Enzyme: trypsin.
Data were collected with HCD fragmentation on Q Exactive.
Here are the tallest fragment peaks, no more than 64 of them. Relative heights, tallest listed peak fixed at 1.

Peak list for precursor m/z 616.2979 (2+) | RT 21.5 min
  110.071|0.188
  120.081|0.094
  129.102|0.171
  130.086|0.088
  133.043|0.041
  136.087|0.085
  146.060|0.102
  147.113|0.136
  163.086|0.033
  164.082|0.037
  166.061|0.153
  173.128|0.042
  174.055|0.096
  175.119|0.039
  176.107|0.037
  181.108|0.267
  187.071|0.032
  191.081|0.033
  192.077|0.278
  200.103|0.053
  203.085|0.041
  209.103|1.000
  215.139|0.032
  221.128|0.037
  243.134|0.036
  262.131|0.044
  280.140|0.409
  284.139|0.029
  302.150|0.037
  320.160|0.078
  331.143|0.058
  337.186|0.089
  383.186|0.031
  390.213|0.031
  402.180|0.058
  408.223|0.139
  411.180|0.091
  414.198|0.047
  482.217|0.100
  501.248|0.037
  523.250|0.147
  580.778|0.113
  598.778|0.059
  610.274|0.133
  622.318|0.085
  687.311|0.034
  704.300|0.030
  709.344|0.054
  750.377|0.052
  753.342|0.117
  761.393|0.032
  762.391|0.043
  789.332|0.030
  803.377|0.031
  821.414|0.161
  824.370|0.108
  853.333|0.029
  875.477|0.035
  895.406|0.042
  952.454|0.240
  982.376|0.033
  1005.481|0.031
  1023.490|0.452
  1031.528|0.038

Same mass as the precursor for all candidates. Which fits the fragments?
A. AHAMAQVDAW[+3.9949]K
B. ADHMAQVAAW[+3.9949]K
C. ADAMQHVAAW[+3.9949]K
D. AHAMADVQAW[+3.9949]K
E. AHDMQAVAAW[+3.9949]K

A, namely AHAMAQVDAW[+3.9949]K.

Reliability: 90%
Labelled peaks:
mz,ion
110.07,imm(H)
129.10,y(1)-H2O
130.09,y(1)-NH3
147.11,y(1)
181.11,a(2)
187.07,DA internal
200.10,AQ internal
203.09,AM internal
209.10,b(2)
262.13,b(3)-H2O
280.14,b(3)
320.16,y(2)-NH3
331.14,MAQ internal
337.19,y(2)
383.19,a(4)
390.21,y(3)-H2O
402.18,AMAQ internal
408.22,y(3)
411.18,b(4)
414.20,AQVD internal
482.22,b(5)
523.25,y(4)
580.78,y(10)²⁺
610.27,b(6)
622.32,y(5)
709.34,b(7)
750.38,y(6)
821.41,y(7)
824.37,b(8)
895.41,b(9)
952.45,y(8)
1005.48,y(9)-H2O
1023.49,y(9)